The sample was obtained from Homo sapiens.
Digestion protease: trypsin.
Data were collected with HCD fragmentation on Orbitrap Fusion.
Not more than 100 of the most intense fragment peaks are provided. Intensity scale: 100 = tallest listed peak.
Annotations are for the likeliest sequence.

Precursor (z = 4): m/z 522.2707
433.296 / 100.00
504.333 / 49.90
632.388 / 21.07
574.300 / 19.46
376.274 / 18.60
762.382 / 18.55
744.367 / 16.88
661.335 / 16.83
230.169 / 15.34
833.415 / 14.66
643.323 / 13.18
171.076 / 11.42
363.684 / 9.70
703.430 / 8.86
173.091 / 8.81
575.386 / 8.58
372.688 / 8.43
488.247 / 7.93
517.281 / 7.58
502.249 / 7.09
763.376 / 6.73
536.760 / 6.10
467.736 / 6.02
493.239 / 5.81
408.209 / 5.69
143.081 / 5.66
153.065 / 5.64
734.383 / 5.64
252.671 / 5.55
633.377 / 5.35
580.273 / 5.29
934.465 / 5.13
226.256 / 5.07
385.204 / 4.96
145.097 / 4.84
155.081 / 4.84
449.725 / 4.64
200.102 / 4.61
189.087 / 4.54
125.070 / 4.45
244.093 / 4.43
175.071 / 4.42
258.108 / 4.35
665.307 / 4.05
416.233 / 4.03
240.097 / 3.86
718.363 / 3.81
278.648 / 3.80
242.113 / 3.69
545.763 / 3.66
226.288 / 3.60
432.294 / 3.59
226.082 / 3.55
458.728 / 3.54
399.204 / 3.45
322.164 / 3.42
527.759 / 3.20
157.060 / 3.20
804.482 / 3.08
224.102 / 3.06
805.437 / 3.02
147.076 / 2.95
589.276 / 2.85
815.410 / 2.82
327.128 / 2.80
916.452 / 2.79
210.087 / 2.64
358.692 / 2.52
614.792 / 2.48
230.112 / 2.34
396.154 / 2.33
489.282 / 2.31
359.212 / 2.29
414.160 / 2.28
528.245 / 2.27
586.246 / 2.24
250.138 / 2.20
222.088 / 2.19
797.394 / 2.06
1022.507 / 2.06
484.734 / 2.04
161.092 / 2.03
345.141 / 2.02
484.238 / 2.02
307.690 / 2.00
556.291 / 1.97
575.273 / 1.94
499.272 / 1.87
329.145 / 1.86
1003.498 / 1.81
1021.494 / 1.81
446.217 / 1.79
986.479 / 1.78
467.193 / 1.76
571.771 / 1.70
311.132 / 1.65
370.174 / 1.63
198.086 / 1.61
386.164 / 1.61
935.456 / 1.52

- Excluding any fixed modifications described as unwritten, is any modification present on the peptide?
  Reportable modification: yes; a TMT 6/10/11-plex tag on the N-terminus and a TMT 6/10/11-plex tag on K19.

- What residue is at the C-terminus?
  K, lysine.

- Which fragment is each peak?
  * 143.081 = int. AA
* 145.097 = int. TA-CO
* 147.076 = int. SS-CO
* 155.081 = int. TA-H2O
* 157.060 = int. SS-H2O
* 161.092 = int. ST-CO
* 171.076 = int. ST-H2O
* 173.091 = int. TA
* 175.071 = int. SS
* 189.087 = int. ST
* 200.102 = int. AGA
* 230.112 = int. TAG
* 230.169 = intact tag
* 252.671 = y3²⁺
* 359.212 = b1
* 376.274 = y1
* 416.233 = b2
* 433.296 = y2
* 489.282 = a3
* 499.272 = b3-H2O
* 504.333 = y3
* 517.281 = b3
* 556.291 = b4-H2O
* 574.300 = b4
* 632.388 = y5
* 643.323 = b5-H2O
* 661.335 = b5
* 703.430 = y6
* 734.383 = a6
* 744.367 = b6-H2O
* 762.382 = b6
* 804.482 = y7
* 815.410 = b7-H2O
* 833.415 = b7
* 916.452 = b8-H2O
* 934.465 = b8
* 1003.498 = b9-H2O
* 1021.494 = b9

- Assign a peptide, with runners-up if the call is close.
  [TMT6plex]-EGTGSTATSSSSTAGAAGK[TMT6plex] [99%]

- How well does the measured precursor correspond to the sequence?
  Calculation gives m/z 522.2721, hence an error of -2.6 ppm.

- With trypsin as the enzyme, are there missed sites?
  None.

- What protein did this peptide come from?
  Eukaryotic translation initiation factor 3 subunit H (EIF3H, O15372), residues 6 to 24.